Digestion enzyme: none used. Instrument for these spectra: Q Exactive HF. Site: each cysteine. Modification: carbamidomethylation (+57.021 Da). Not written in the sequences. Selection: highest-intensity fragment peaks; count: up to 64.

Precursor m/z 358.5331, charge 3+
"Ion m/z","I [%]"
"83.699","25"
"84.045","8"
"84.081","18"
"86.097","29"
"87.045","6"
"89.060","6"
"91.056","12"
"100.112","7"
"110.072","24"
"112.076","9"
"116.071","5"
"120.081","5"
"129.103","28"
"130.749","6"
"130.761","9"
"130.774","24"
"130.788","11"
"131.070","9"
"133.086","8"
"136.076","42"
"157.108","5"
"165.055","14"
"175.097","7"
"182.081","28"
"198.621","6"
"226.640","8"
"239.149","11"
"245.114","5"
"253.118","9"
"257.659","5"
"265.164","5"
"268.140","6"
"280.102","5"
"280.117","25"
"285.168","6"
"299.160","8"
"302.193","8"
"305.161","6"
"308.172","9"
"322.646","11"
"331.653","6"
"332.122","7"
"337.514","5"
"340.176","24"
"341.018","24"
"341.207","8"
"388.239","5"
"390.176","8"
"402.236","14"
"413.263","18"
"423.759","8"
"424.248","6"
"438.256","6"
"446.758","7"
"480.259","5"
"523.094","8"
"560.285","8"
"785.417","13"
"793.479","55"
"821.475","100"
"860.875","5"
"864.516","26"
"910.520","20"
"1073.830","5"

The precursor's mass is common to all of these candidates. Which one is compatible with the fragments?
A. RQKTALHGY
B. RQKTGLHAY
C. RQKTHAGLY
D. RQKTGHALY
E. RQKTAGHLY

Answer: B

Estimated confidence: 0.99
Peak identities: 182.081: y1 | 253.118: y2 | 390.176: y3 | 560.285: y5 | 285.168: b2 | 413.263: b3 | 257.659: b4²⁺ | 821.475: b7 | 446.758: b8²⁺ | 268.140: b2-NH3 | 198.621: b3-NH3²⁺ | 402.236: b7-H2O²⁺ | 793.479: a7 | 308.172: internal-GLH | 84.045: Imm-Q-NH3 | 84.081: Imm-K-NH3 | 86.097: Imm-L/I | 110.072: Imm-H | 136.076: Imm-Y